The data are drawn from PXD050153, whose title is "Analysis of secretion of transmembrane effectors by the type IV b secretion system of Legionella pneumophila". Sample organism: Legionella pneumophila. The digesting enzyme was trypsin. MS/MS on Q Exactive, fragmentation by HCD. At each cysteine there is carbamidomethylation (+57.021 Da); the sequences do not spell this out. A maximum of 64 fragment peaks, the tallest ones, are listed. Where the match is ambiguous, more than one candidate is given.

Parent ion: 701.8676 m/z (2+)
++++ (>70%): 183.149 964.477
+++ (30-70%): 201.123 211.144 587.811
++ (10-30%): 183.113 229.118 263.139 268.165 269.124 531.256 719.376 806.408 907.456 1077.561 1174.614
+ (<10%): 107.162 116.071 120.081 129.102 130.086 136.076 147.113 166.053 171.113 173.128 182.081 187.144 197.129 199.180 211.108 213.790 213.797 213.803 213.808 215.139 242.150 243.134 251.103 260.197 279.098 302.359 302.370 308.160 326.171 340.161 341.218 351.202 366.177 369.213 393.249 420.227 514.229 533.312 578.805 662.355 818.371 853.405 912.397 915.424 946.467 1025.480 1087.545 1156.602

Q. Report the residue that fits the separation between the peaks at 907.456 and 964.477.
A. Difference 57.021, in line with glycine (G) (residue mass 57.021).

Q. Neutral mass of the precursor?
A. 1401.721 Da, obtained as 2 × (m/z − 1.00728).

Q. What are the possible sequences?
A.
1. EVPIGTSGELCIK: 0.99

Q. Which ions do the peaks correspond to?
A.
mz,ion
147.11,y1
260.20,y2
420.23,y3
533.31,y4
662.36,y5
719.38,y6
806.41,y7
907.46,y8
964.48,y9
1077.56,y10
1174.61,y11
587.81,y11(2+)
229.12,b2
326.17,b3
129.10,y1-H2O
130.09,y1-NH3
946.47,y9-H2O
1156.60,y11-H2O
578.81,y11-H2O(2+)
211.11,b2-H2O
308.16,b3-H2O
201.12,a2
171.11,int IG
183.15,int PI-CO
197.13,int VP
211.14,int PI
215.14,int EL-CO
243.13,int EL
268.17,int PIG
369.21,int PIGT

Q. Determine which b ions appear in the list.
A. b2 and b3.

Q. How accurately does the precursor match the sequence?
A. Theoretical m/z = 701.8660, thus error = +2.3 ppm.